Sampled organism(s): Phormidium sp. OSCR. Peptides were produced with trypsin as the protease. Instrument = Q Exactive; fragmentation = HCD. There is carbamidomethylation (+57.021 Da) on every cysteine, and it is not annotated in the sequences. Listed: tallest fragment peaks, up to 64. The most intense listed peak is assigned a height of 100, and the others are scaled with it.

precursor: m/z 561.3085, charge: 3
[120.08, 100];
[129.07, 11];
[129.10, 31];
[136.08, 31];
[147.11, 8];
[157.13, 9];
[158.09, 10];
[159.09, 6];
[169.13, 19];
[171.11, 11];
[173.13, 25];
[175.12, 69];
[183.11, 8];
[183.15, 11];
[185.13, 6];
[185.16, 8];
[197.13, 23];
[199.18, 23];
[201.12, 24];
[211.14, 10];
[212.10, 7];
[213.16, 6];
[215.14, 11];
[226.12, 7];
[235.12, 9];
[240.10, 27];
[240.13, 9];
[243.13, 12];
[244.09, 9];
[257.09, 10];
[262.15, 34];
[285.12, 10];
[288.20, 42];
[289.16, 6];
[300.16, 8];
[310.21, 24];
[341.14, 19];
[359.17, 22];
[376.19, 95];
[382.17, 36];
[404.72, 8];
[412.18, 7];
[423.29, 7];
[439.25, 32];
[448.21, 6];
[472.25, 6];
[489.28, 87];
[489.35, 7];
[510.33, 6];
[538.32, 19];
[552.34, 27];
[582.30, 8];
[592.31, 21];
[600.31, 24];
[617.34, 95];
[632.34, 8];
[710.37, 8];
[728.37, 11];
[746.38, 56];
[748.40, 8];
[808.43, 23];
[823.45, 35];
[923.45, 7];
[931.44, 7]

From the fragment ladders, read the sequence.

A neutral mass of 1680.904 Da follows from the precursor at m/z 561.3085 with charge 3+.

y series, read from the C-terminus, beginning at water plus a proton (19.018):
y1 175.12: +156.10 = R
y2 262.15: +87.03 = S
y3 376.19: +114.04 = N
y4 489.28: +113.09 = L/I
y5 617.34: +128.06 = Q
y6 746.38: +129.04 = E
Remainder from the last y ion to MH+: 935.53 = a gap of unknown composition

The b ions, taken from the N-terminus, build up from a proton (1.007):
b2 211.14: +210.13 = a gap, perhaps L/I + P
b3 310.21: +99.07 = V
b4 423.29: +113.08 = L/I
b5 552.34: +129.05 = E
b? 823.45: +271.11 = a gap, perhaps D + R

Across the two ladders, b 823.45 to the complement of y 746.38: 113.09 = L/I

So far the sequence reads (210.13 Da)VLE(271.11 Da)LEQLNSR, with masses in place of the unread parts. L = Leu or Ile.

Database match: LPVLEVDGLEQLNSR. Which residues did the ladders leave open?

- LP: calculated 210.137, observed 210.13
- VDG: calculated 271.117, observed 271.11
The peptide's calculated mass is 1680.905 Da.

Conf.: near certain
Peaks accounted for: 175.12 -> y1, 262.15 -> y2, 376.19 -> y3, 489.28 -> y4, 617.34 -> y5, 746.38 -> y6, 211.14 -> b2, 310.21 -> b3, 423.29 -> b4, 552.34 -> b5, 823.45 -> b8, 158.09 -> y1-NH3, 359.17 -> y3-NH3, 472.25 -> y4-NH3, 600.31 -> y5-NH3, 728.37 -> y6-H2O, 183.15 -> a2, 169.13 -> internal PV-CO, 171.11 -> internal GL, 185.16 -> internal VL-CO, 197.13 -> internal PV, 213.16 -> internal VL, 215.14 -> internal LE-CO, 243.13 -> internal LE, 439.25 -> internal PVLE, 538.32 -> internal PVLEV